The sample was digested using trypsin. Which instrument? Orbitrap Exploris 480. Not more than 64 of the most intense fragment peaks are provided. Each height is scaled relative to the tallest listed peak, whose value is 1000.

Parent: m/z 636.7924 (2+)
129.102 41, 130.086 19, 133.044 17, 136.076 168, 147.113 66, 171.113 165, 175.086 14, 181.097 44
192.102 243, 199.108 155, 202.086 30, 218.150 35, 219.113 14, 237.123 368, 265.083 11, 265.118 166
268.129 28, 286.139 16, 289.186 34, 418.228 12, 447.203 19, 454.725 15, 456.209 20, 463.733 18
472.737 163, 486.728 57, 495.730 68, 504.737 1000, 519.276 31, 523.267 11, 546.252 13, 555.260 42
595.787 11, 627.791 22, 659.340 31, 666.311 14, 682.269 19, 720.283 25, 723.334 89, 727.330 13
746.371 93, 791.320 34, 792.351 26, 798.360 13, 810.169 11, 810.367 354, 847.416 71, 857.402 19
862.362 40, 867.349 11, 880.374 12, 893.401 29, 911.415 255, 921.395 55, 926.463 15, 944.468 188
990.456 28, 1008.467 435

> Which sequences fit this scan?
YTPTSGM[Oxidation]TEAAK
Confidence: 0.99

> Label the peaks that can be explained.
y1-H2O+ (129.102), y1-NH3+ (130.086), Y immonium (136.076), y1+ (147.113), int(TP-CO) (171.113), int(TP-H2O) (181.097), int(TP) (199.108), y2+ (218.150), a2+ (237.123), b2+ (265.118), int(PTS-H2O) (268.129), int(PTS) (286.139), y3+ (289.186), y4+ (418.228), y9-H2O++ (447.203), y9++ (456.209), y10-CH4SO++ (472.737), y10-H2O++ (495.730), y10++ (504.737), y5+ (519.276), y11-H2O++ (546.252), y11++ (555.260), parent-H2O++ (627.791), y7-CH4SO+ (659.340), y6+ (666.311), y7+ (723.334), y8-CH4SO+ (746.371), y8-H2O+ (792.351), y8+ (810.367), y9-CH4SO+ (847.416), y9-H2O+ (893.401), y9+ (911.415), y10-CH4SO+ (944.468), y10-H2O+ (990.456), y10+ (1008.467)

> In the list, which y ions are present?
y1, y2, y3, y4, y5, y6, y7, y8, y9, y10 and y11.

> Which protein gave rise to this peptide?
Probable beta-glucosidase A (bglA, Q2UUD6, Aspergillus oryzae), residues 673 to 684.